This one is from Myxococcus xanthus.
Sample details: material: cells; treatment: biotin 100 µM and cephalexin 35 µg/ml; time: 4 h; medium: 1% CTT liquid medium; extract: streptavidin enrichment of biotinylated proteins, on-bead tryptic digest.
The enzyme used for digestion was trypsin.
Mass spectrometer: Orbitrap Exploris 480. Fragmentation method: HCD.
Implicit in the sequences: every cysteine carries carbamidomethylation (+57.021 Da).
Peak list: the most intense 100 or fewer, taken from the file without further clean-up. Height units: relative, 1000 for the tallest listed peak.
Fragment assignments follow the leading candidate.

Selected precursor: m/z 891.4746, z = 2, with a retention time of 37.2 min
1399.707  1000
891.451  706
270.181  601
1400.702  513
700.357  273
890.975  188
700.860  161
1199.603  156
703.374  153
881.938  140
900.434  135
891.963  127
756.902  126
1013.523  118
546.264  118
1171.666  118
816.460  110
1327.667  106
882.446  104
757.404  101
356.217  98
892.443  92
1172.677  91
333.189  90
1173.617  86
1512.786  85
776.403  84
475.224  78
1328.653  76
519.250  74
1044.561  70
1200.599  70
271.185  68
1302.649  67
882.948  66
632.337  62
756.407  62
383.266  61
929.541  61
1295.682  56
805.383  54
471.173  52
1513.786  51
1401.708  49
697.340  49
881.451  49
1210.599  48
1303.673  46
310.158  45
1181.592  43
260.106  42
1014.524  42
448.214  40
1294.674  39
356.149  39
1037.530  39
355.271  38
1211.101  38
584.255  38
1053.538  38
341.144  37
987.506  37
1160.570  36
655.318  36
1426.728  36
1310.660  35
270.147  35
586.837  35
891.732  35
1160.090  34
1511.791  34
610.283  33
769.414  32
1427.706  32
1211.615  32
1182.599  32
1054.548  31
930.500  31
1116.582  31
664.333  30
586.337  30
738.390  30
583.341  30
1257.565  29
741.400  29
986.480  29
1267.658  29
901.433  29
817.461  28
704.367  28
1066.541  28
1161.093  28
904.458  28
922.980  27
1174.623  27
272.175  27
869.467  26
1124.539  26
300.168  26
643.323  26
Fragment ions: 356.217 (b3), 475.224 (y5), 546.264 (y6), 583.341 (b5), 655.318 (y10-18^2), 664.333 (y10^2), 769.414 (b6), 900.434 (y7), 901.433 (y7 iso1), 1013.523 (y8), 1014.524 (y8 iso1), 1181.592 (y9-18), 1182.599 (y9-18 iso1), 1199.603 (y9), 1200.599 (y9 iso1), 1327.667 (y10), 1426.728 (y11)
Proposed sequence: LELVQWLK[Biotin]AGGDAR [fairly high, 90%]
Formula: C80H128N22O22S
Order taken from the database: L1-L3, G10-R14